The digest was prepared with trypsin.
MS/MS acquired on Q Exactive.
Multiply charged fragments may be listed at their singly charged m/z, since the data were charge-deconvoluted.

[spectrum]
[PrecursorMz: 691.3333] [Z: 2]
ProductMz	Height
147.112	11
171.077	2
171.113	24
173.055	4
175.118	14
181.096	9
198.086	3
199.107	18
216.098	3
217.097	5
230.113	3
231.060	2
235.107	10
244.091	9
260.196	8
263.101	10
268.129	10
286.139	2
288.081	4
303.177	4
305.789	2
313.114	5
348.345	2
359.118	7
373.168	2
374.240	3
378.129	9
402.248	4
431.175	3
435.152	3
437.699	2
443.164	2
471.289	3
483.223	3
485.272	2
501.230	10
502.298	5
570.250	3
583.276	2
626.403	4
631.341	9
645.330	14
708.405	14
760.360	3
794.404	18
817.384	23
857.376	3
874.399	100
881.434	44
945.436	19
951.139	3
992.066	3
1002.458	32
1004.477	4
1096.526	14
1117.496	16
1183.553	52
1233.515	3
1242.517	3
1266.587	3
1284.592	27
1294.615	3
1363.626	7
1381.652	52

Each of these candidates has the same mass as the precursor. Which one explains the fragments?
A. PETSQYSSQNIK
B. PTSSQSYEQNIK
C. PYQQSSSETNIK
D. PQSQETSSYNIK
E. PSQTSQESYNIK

B, i.e. PTSSQSYEQNIK. The matched b and y ions number 5 for A, 14 for B, 4 for C, 5 for D and 6 for E.

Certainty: 99%
Ion assignments: y1 = 147.11; y2 = 260.20; y3 = 374.24; y4 = 502.30; y5 = 631.34; y6 = 794.40; y7 = 881.43; y9 = 1096.53; y10 = 1183.55; y11 = 1284.59; b2 = 199.11; b3 = 286.14; b4 = 373.17; b5 = 501.23; y4-NH3 = 485.27; y10-H2O^2 = 583.28; y11-H2O = 1266.59; b2-H2O = 181.10; b3-H2O = 268.13; b5-H2O = 483.22; b6-H2O = 570.25; a2 = 171.11; p = 1381.65